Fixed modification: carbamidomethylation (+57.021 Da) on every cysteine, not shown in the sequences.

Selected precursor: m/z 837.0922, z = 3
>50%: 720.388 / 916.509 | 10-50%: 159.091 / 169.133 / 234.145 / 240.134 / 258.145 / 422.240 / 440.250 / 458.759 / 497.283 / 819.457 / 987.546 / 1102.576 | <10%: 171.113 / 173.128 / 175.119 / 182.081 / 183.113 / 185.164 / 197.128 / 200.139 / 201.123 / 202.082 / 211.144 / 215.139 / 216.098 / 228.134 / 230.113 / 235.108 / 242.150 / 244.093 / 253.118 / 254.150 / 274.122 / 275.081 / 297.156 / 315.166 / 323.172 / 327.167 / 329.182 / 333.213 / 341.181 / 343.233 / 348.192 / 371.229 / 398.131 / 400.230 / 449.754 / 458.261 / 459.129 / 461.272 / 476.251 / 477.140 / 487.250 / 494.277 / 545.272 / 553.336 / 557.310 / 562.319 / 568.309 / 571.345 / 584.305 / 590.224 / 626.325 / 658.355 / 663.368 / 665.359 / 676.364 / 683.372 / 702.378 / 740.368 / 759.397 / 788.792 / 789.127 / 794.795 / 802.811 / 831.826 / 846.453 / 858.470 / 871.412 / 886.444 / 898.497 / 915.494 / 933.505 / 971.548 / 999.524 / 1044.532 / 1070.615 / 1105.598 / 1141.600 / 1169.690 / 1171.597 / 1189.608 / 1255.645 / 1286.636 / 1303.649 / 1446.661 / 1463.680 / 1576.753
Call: GTVISLQSFLCNSDAPVGTTQVSK
Match probability: 0.99
Mods: only the fixed ones | Molecular formula: C107H177N29O38S | Calculated mass: 2508.2530 Da | Precursor error: +0.7 ppm | Share of listed intensity explained: 70% | Cleavages seen: 18 of 23 | From protein: Eukaryotic initiation factor 4B (eIF4B, Q7PLL3) | Location: 13-36 | Species: Drosophila melanogaster
Interpreted peaks: 169.133 [int PV-28]; 173.128 [int TV-28]; 183.113 [int TV-18]; 197.128 [int PV]; 200.139 [int QV-28]; 201.123 [int TV]; 202.082 [int NS]; 216.098 [int QS]; 228.134 [int QV]; 230.113 [int TQ]; 234.145 [y2]; 235.108 [int SF]; 240.134 [b3-18]; 242.150 [int LQ]; 254.150 [int PVG]; 258.145 [b3]; 274.122 [int LC]; 275.081 [int CN]; 297.156 [int QVS-18]; 315.166 [int QVS]; 329.182 [int SLQ]; 333.213 [y3]; 343.233 [a4]; 348.192 [int SFL]; 371.229 [b4]; 440.250 [b5-18]; 449.754 [y9-18^2+]; 458.261 [b5]; 458.759 [y9^2+]; 461.272 [y4]; 476.251 [int LQSF]; 477.140 [int CNSD]; 494.277 [y10^2+]; 553.336 [b6-18]; 562.319 [y5]; 571.345 [b6]; 584.305 [int PVGTTQ]; 663.368 [y6]; 702.378 [y7-18]; 720.388 [y7]; 819.457 [y8]; 898.497 [y9-18]; 915.494 [b9-18]; 916.509 [y9]; 933.505 [b9]; 987.546 [y10]; 1102.576 [y11]; 1171.597 [y12-18]; 1189.608 [y12]; 1303.649 [y13]; 1446.661 [y14-17]; 1463.680 [y14]; 1576.753 [y15]

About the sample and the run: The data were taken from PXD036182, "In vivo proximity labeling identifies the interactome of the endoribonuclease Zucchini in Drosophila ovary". Sample species: Drosophila melanogaster. The sample: material: ovary; genotype: transgenic Zucchini-TurboID; treatment: bait: Zucchini-TurboID; extract: streptavidin-enriched biotinylated peptides. Peptides were generated by digestion with trypsin. Acquisition: HCD on Orbitrap Eclipse.